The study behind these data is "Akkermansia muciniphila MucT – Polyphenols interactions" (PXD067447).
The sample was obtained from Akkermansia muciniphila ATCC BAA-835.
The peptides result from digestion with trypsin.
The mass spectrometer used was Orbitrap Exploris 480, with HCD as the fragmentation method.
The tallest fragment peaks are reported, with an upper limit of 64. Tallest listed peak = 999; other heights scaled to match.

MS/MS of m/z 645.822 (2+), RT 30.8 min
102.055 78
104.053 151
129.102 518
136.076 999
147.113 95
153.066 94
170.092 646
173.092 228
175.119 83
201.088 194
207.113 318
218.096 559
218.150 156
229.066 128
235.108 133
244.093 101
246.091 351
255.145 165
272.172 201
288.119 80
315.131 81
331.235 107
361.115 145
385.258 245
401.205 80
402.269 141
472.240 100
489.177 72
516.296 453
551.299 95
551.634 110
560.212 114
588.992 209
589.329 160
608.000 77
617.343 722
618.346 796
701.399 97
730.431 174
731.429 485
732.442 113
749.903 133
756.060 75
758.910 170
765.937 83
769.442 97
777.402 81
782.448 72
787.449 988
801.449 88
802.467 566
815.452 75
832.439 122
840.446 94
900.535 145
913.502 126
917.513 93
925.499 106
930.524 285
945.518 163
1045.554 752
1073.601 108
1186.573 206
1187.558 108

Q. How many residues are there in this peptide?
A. Peptide length = 12 residues.

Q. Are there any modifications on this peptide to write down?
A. No.

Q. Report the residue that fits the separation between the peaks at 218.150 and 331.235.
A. The spacing comes out at 113.085. That corresponds to leucine or isoleucine (L/I), residue mass 113.084.

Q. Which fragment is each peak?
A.
- 147.113: y1
- 218.150: y2
- 331.235: y3
- 402.269: y4
- 618.346: y6
- 731.429: y7
- 802.467: y8
- 930.524: y9
- 1045.554: y10
- 246.091: b2
- 361.115: b3
- 489.177: b4
- 560.212: b5
- 129.102: y1-H2O
- 913.502: y9-NH3
- 229.066: b2-NH3
- 218.096: a2
- 288.119: internal SEA
- 315.131: internal DQA
- 401.205: internal AISE
- 102.055: E immonium
- 104.053: M immonium

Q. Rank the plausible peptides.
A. NMDQAISEALAK, confident
Probable second peptide in the scan: YAELRAQLKAEKDYIGLTMLPR, charge 4, m/z 645.61; its peaks: y1 175.119, b2 235.108, y2 272.172, y3 385.258, y4 516.296, y5 617.343, y6 730.431, y7 787.449, y8 900.535, b8 945.518